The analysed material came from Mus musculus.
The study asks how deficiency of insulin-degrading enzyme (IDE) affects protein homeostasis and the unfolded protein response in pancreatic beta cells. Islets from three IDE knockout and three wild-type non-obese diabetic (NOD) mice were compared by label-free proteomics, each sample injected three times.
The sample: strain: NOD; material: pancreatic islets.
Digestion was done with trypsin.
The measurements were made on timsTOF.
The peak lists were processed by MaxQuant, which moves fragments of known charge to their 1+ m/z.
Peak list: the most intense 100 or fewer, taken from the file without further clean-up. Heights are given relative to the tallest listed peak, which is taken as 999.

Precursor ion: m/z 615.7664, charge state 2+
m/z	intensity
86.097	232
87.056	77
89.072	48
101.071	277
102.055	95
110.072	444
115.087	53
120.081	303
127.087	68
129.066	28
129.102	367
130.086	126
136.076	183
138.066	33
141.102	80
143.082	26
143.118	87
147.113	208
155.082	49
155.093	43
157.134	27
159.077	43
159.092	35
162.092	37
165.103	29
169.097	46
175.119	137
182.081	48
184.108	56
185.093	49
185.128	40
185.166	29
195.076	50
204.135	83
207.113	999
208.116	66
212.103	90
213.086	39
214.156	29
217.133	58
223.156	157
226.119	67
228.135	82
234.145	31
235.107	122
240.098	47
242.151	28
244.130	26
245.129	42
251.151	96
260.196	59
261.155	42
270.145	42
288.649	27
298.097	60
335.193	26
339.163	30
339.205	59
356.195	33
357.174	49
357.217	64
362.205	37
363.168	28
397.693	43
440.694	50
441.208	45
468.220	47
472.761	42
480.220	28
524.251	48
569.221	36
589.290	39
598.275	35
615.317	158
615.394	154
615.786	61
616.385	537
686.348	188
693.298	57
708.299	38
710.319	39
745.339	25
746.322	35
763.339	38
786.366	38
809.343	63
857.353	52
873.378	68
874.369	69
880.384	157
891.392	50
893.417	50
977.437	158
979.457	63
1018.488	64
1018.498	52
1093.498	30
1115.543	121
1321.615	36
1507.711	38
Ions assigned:
Imm-N	87.056
Imm-H	110.072
y1-H2O	129.102
y1-NH3	130.086
y1	147.113
Imm-W	159.092
y2-NH3	244.130
y2	261.155
b2	298.097
y3	362.205
b5	569.221
Call: HC[Carbamidomethyl]GDVWNTNK
ID confidence: 90%
Other candidates: none found
Mods: carbamidomethylation on C2
Precursor error: -5.3 ppm
Matched intensity: 16%
Backbone bonds with an ion: 5 of 9
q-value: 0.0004
Protein's organism: Mus musculus
Order not shown by the fragments: H1-C2, G3-V5, W6-N7